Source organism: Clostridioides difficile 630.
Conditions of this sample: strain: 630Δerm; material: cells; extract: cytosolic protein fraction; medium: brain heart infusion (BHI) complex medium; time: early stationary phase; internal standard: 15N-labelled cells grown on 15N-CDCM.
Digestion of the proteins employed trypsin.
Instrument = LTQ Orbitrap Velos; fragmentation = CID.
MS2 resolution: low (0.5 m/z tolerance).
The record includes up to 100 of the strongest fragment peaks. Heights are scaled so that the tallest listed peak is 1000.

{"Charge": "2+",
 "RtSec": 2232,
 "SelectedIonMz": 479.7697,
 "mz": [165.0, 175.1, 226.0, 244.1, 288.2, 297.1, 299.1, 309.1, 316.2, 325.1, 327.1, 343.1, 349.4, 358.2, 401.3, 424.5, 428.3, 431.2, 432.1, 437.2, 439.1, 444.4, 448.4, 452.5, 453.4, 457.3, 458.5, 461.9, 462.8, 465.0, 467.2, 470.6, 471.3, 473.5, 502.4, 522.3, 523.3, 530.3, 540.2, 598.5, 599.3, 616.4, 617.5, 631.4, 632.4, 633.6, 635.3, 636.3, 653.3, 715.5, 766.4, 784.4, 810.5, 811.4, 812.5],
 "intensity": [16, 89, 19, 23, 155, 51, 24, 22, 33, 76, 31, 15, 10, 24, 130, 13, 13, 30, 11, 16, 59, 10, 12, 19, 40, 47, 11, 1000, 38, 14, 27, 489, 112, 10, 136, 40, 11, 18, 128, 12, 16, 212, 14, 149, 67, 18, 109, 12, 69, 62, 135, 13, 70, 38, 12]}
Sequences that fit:
* ENVNTLLR, near certain
Modified residues: none
Precursor error: +0.5 ppm
Intensity explained: 46%
From protein: Cell surface protein cwp19 (cwp19, Q183K2)
Organism: Clostridioides difficile
Observed mass: 957.525 Da
Order not fixed by the main ion series: E1-N2
Ions assigned: 175.1: y1, 244.1: b2, 288.2: y2, 325.1: b3-H2O, 358.2: y6++, 401.3: y3, 439.1: b4-H2O, 457.3: b4, 458.5: b4 13C, 470.6: parent-H2O++, 502.4: y4, 540.2: b5-H2O, 616.4: y5, 617.5: y5 13C, 653.3: b6-H2O, 715.5: y6, 766.4: b7-H2O